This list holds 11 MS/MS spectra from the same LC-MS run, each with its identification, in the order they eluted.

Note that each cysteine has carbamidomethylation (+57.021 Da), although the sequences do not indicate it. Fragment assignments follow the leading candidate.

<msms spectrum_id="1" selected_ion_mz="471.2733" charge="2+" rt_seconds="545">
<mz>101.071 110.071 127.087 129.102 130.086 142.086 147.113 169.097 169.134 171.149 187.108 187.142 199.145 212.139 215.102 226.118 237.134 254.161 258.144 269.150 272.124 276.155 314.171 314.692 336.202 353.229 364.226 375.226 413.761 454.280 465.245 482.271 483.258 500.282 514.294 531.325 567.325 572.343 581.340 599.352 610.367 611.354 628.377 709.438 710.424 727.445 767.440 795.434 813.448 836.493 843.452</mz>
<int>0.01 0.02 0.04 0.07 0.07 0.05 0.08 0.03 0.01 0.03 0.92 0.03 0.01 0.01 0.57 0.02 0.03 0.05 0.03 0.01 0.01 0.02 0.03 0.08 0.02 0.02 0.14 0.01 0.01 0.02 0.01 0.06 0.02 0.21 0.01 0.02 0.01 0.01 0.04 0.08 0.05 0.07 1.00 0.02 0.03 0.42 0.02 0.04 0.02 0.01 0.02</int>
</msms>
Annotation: 147.113 y1; 276.155 y2; 375.226 y3; 531.325 y4; 628.377 y5; 314.692 y5^2; 727.445 y6; 364.226 y6^2; 413.761 y7^2; 215.102 b2; 314.171 b3; 567.325 b5; 795.434 b7; 129.102 y1-H2O; 130.086 y1-NH3; 258.144 y2-H2O; 514.294 y4-NH3; 610.367 y5-H2O; 611.354 y5-NH3; 709.438 y6-H2O; 710.424 y6-NH3; 187.108 a2; 767.440 a7; 171.149 internal-VV-CO; 199.145 internal-VV; 254.161 internal-PR; 353.229 internal-VPR; 482.271 internal-PRVE
Call: DVVPRVEK (confident, 99%)
Modified residues: none; Bond coverage: 7 of 7; Observed mass: 940.532 Da

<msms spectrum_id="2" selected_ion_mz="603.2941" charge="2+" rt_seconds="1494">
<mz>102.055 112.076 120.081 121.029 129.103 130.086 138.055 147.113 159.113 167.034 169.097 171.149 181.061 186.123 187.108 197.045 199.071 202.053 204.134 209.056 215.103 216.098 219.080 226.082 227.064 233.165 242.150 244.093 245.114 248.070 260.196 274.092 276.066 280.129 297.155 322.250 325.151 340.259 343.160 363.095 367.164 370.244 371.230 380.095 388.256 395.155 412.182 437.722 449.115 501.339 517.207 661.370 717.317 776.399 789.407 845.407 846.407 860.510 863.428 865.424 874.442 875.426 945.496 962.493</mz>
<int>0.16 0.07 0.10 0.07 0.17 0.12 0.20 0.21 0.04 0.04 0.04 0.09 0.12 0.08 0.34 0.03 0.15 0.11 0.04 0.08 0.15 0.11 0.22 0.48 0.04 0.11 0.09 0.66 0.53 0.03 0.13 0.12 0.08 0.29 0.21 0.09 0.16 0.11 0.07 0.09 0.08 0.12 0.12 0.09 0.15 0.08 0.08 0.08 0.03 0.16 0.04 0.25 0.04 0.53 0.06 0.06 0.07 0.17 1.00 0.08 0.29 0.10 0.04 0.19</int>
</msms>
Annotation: 147.113 y1; 260.196 y2; 388.256 y3; 501.339 y4; 661.370 y5; 776.399 y6; 863.428 y7; 962.493 y8; 244.093 b2; 343.160 b3; 129.103 y1-H2O; 130.086 y1-NH3; 370.244 y3-H2O; 371.230 y3-NH3; 846.407 y7-NH3; 226.082 b2-H2O; 227.064 b2-NH3; 325.151 b3-H2O; 412.182 b4-H2O; 102.055 a1; 216.098 a2; 159.113 internal-VS-CO; 169.097 internal-VS-H2O; 187.108 internal-VS; 242.150 internal-IQ; 248.070 internal-N(deam)C-CO; 276.066 internal-N(deam)C; 363.095 internal-SN(deam)C; 517.207 internal-N(deam)CIQ
Call: ENVSN(deam)CIQLK (confident, 99%)
Modified residues: deamidation on N5; Bond coverage: 8 of 9; Observed mass: 1204.574 Da

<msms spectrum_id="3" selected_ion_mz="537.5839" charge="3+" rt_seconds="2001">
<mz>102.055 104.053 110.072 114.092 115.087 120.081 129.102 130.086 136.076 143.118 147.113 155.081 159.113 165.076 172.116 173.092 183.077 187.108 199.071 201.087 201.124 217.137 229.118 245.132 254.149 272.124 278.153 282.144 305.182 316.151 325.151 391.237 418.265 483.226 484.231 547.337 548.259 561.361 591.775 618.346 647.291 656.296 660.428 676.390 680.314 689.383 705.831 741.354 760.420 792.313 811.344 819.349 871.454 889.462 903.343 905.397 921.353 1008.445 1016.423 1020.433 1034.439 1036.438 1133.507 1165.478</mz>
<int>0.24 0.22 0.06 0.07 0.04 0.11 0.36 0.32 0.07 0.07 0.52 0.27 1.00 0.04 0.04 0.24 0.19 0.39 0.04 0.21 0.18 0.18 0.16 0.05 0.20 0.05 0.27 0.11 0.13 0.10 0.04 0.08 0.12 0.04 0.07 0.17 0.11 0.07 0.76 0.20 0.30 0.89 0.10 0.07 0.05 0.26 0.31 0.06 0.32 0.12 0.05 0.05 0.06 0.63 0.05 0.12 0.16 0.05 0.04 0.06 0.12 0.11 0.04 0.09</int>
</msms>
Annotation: 147.113 y1; 278.153 y2; 391.237 y3; 680.314 y5; 811.344 y6; 484.231 y7^2; 548.259 y8^2; 591.775 y9^2; 656.296 y10^2; 705.831 y11^2; 741.354 y12^2; 201.087 b2; 129.102 y1-H2O; 130.086 y1-NH3; 647.291 y10-H2O^2; 183.077 b2-H2O; 282.144 b3-H2O; 102.055 a1; 173.092 a2; 201.124 internal-VE-CO; 217.137 internal-LM-CO; 229.118 internal-VE; 245.132 internal-LM; 316.151 internal-VES; 104.053 Imm-M
Call: EAVESQRMCELMK (confident, 99%)
Modified residues: only the fixed ones; Bond coverage: 11 of 12; Observed mass: 1609.730 Da

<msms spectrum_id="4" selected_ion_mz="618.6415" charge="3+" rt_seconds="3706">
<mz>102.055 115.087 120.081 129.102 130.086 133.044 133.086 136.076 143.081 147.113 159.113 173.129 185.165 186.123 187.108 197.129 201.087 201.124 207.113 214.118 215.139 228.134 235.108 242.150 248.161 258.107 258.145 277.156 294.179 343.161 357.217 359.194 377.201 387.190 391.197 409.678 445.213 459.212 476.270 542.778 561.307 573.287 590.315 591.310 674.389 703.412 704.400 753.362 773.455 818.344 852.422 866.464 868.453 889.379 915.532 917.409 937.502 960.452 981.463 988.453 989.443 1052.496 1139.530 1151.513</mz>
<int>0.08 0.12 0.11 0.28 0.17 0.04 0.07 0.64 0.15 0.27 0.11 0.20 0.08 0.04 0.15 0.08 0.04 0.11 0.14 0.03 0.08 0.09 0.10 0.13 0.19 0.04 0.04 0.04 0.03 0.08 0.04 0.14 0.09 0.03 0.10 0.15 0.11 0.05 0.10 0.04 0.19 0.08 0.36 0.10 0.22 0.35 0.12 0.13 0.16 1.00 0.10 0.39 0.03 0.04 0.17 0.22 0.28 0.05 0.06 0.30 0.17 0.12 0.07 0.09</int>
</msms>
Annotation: 147.113 y1; 248.161 y2; 377.201 y3; 476.270 y4; 590.315 y5; 866.464 y7; 937.502 y8; 201.124 b2; 818.344 b7; 409.678 b7^2; 917.409 b8; 459.212 b8^2; 988.453 b9; 1151.513 b10; 129.102 y1-H2O; 130.086 y1-NH3; 359.194 y3-H2O; 573.287 y5-NH3; 343.161 b6-H2O^2; 173.129 a2; 960.452 a9; 186.123 internal-NV-CO; 207.113 internal-AY-CO; 214.118 internal-NV; 228.134 internal-IN; 235.108 internal-AY; 277.156 internal-YI; 391.197 internal-YIN; 102.055 Imm-E; 133.044 Imm-C(cam); 136.076 Imm-Y
Call: SLRCADDVAYINVETK (confident, 99%)
Modified residues: only the fixed ones; Bond coverage: 10 of 15; Observed mass: 1852.903 Da

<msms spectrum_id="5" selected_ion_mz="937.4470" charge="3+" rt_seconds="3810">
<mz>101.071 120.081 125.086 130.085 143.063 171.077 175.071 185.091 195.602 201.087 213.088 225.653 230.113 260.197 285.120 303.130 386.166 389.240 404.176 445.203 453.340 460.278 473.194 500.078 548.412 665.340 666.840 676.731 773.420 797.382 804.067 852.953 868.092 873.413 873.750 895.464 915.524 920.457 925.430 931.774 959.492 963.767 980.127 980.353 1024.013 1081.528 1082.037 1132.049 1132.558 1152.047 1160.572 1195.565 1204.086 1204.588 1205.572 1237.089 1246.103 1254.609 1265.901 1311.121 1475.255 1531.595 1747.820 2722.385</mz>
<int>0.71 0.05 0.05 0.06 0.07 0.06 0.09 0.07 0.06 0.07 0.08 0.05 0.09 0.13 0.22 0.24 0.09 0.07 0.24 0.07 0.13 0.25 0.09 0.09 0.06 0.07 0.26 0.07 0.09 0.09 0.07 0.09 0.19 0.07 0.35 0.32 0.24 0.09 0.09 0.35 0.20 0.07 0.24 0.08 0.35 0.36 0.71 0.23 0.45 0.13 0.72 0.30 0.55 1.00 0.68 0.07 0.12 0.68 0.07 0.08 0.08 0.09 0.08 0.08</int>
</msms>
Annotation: 260.197 y2; 389.240 y3; 460.278 y4; 666.840 y12^2; 895.464 y17^2; 959.492 y18^2; 1024.013 y19^2; 1081.528 y20^2; 1132.049 y21^2; 1160.572 y22^2; 1204.086 y23^2; 1254.609 y24^2; 175.071 b2; 303.130 b3; 404.176 b4; 130.085 y1-NH3; 1152.047 y22-NH3^2; 1195.565 y23-NH3^2; 1246.103 y24-NH3^2; 285.120 b3-H2O; 386.166 b4-H2O; 473.194 b5-H2O; 931.774 parent-NH3^3; 201.087 internal-AE; 230.113 internal-QT; 101.071 Imm-Q; 1082.037 y20^2 M+1; 1132.558 y21^2 M+1; 1204.588 y23^2 M+1
Call: SSQTSGTN(deam)EQSSAIVSARDSEQVAELK (confident, 98%)
Modified residues: deamidation on N8; Bond coverage: 13 of 26; Observed mass: 2809.319 Da

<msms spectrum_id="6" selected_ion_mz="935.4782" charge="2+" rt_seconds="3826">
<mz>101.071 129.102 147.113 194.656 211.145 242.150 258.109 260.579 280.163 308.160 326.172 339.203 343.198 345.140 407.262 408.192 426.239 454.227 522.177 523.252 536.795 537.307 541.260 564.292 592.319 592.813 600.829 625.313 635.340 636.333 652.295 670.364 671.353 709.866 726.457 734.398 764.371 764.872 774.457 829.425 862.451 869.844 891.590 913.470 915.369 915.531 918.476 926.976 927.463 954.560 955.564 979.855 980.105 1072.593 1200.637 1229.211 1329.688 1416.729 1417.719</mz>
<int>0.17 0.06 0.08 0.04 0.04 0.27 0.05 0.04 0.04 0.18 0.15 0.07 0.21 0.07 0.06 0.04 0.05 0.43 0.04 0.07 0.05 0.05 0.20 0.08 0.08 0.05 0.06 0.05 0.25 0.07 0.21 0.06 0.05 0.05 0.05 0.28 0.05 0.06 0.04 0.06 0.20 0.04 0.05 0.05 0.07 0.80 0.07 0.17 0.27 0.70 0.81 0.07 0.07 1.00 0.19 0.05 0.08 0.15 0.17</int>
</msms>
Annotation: 147.113 y1; 408.192 y3; 564.292 y4; 635.340 y5; 734.398 y6; 862.451 y7; 1072.593 y9; 536.795 y9^2; 1200.637 y10; 600.829 y10^2; 1329.688 y11; 1416.729 y12; 829.425 y14^2; 326.172 b3; 454.227 b4; 541.260 b5; 129.102 y1-H2O; 592.319 y10-NH3^2; 764.371 y13-NH3^2; 308.160 b3-H2O; 523.252 b5-H2O; 652.295 b6-H2O; 926.976 parent-NH3^2; 211.145 internal-PL; 242.150 internal-LQ; 258.109 internal-EQ; 339.203 internal-QPL; 343.198 internal-TLQ; 345.140 internal-QSE; 101.071 Imm-Q; 764.872 y13-NH3^2 M+1
Call: (pyro)-QTLQSEQPLQVARCTK (confident, 99%)
Modified residues: cyclisation to pyroglutamate on the N-terminus; Bond coverage: 12 of 15; Observed mass: 1868.942 Da

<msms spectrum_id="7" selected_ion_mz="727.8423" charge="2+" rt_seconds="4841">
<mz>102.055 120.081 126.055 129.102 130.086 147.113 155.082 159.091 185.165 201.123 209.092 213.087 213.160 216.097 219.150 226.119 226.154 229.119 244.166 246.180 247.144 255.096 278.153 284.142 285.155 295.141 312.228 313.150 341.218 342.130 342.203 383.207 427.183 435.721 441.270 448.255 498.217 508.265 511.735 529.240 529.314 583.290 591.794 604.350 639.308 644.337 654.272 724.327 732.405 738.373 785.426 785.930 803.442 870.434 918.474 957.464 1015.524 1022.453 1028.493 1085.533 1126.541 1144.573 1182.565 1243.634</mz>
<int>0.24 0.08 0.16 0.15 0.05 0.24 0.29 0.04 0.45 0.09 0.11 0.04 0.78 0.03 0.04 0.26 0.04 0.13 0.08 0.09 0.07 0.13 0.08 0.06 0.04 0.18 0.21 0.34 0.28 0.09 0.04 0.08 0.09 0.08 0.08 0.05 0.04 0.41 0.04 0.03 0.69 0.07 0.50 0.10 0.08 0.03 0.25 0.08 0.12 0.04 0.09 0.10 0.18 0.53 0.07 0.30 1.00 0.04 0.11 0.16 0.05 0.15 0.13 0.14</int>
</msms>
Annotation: 147.113 y1; 246.180 y2; 529.314 y4; 644.337 y5; 870.434 y7; 435.721 y7^2; 957.464 y8; 1028.493 y9; 1085.533 y10; 1182.565 y11; 591.794 y11^2; 427.183 b4; 498.217 b5; 129.102 y1-H2O; 130.086 y1-NH3; 255.096 b2-H2O; 216.097 internal-GAS; 226.119 internal-PGA; 313.150 internal-PGAS; 342.130 internal-PED; 383.207 internal-PWV; 724.327 internal-PEDPWV; 102.055 Imm-E; 159.091 Imm-W
Call: (ac)-TEPGASPEDPWVK (confident, 99%)
Modified residues: acetylation on the N-terminus; Bond coverage: 9 of 12; Observed mass: 1453.670 Da

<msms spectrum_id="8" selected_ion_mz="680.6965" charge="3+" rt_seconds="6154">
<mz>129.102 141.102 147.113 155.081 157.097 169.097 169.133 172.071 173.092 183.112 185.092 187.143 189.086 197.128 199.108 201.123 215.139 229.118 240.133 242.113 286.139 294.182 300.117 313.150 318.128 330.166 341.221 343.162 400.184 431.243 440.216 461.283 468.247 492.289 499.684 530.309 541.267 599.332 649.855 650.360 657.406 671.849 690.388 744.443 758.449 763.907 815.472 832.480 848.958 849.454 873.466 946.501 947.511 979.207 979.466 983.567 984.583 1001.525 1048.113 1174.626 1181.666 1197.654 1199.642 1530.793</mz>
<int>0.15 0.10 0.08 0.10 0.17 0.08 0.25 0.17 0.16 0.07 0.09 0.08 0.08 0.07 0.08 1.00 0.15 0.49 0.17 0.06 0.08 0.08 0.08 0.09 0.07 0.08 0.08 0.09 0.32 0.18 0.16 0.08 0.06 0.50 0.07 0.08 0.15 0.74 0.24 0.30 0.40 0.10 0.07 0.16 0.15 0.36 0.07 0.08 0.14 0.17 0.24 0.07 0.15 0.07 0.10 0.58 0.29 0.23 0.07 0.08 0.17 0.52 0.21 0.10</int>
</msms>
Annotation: 147.113 y1; 461.283 y4; 657.406 y6; 758.449 y7; 873.466 y8; 1001.525 y9; 1197.654 y11; 599.332 y11^2; 649.855 y12^2; 763.907 y14^2; 848.958 y16^2; 229.118 b2; 343.162 b3; 400.184 b4; 129.102 y1-H2O; 201.123 a2; 169.133 internal-PV-CO; 172.071 internal-NG; 187.143 internal-LT-CO; 197.128 internal-PV; 199.108 internal-TP; 215.139 internal-LT; 286.139 internal-GID; 330.166 internal-DLT; 440.216 internal-PVQD; 650.360 y12^2 M+1; 849.454 y16^2 M+1
Call: DLNGIDLTPVQDTPVASRK isolated at M+1 (fairly confident, 90%)
Modified residues: none; Bond coverage: 12 of 18; Observed mass: 2039.068 Da (M+1 peak)

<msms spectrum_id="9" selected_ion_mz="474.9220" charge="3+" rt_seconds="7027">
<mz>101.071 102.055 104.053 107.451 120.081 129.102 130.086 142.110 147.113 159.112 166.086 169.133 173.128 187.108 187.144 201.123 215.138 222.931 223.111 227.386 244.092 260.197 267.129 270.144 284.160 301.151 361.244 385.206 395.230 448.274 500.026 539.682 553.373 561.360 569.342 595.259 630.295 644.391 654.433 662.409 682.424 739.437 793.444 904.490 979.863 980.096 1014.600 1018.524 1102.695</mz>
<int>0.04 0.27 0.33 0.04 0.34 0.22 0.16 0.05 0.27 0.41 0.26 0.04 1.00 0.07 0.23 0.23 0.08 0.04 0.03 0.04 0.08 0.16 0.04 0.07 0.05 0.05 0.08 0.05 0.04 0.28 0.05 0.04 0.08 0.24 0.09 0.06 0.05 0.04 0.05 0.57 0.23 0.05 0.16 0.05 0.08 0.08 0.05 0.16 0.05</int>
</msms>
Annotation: 147.113 y1; 260.197 y2; 361.244 y3; 448.274 y4; 561.360 y5; 662.409 y6; 793.444 y7; 201.123 b2; 129.102 y1-H2O; 130.086 y1-NH3; 644.391 y6-H2O; 1018.524 y9-H2O; 270.144 b3-H2O; 173.128 a2; 159.112 internal-SV-CO; 187.108 internal-SV; 187.144 internal-TL-CO; 215.138 internal-TL; 244.092 internal-NE; 301.151 internal-SVN; 102.055 Imm-E; 104.053 Imm-M
Call: SLSVNEMTLSTLK (confident, 99%)
Modified residues: none; Bond coverage: 8 of 12; Observed mass: 1421.744 Da

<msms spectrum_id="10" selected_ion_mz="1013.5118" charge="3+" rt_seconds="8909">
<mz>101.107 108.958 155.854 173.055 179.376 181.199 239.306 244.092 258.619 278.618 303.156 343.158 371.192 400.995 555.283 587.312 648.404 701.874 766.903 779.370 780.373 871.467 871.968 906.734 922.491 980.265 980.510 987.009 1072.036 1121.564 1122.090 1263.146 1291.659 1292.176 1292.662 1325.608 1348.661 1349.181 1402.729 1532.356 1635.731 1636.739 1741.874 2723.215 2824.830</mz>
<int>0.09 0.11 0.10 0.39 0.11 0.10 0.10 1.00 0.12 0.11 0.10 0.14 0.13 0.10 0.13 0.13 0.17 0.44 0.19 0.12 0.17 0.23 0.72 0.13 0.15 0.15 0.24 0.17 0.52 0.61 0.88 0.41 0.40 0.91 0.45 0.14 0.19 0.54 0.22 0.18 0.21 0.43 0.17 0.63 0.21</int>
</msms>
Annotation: 1402.729 y12; 701.874 y12^2; 871.467 y15^2; 1072.036 y19^2; 1121.564 y20^2; 1263.146 y23^2; 1291.659 y24^2; 1348.661 y25^2; 173.055 b2; 244.092 b3; 343.158 b4; 1636.739 b17; 779.370 b9-H2O; 371.192 internal-VVGD; 101.107 Imm-K
Call: DGAVNGPSVVGDQTPIEPQTSIERLTETK (fairly confident, 90%)
Modified residues: none; Bond coverage: 9 of 28; Observed mass: 3037.514 Da

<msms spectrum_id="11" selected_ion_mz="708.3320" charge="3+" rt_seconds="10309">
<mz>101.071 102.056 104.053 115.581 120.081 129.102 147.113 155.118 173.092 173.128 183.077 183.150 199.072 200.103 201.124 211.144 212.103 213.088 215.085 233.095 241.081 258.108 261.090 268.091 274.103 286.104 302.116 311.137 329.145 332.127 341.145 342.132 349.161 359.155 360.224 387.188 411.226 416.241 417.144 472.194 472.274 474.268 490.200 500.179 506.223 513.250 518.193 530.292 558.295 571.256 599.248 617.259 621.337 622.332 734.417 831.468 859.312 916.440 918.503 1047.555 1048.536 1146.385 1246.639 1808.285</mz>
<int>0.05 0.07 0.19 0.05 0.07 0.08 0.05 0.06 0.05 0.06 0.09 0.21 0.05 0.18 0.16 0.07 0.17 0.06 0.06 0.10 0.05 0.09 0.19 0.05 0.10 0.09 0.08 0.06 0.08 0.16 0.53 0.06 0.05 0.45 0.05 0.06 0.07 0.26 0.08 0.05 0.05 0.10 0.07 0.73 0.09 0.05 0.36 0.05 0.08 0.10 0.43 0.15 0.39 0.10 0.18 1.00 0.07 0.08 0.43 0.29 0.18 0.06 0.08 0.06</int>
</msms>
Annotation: 147.113 y1; 360.224 y3; 474.268 y4; 621.337 y5; 734.417 y6; 831.468 y7; 416.241 y7^2; 918.503 y8; 1047.555 y9; 1246.639 y11; 199.072 b2; 286.104 b3; 417.144 b4; 518.193 b5; 617.259 b6; 129.102 y1-H2O; 268.091 b3-H2O; 500.179 b5-H2O; 599.248 b6-H2O; 258.108 a3; 490.200 a5; 173.128 internal-TV-CO; 183.150 internal-PL-CO; 200.103 internal-AQ; 201.124 internal-TV; 211.144 internal-PL; 215.085 internal-MT-H2O; 233.095 internal-MT; 261.090 internal-ME; 311.137 internal-EAQ-H2O; 329.145 internal-EAQ; 332.127 internal-MEA; 101.071 Imm-Q; 102.056 Imm-E; 104.053 Imm-M; 120.081 Imm-F
Call: (pyro)-QSSMTVMEAQESPLFNNVK (confident, 99%)
Modified residues: cyclisation to pyroglutamate on the N-terminus; Bond coverage: 14 of 18; Observed mass: 2121.974 Da

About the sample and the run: Species: Homo sapiens. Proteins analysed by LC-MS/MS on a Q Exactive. Recorded for this sample: method: Q Exactive, LC-MS/MS. For digestion, trypsin was used. Ion dissociation was performed by HCD.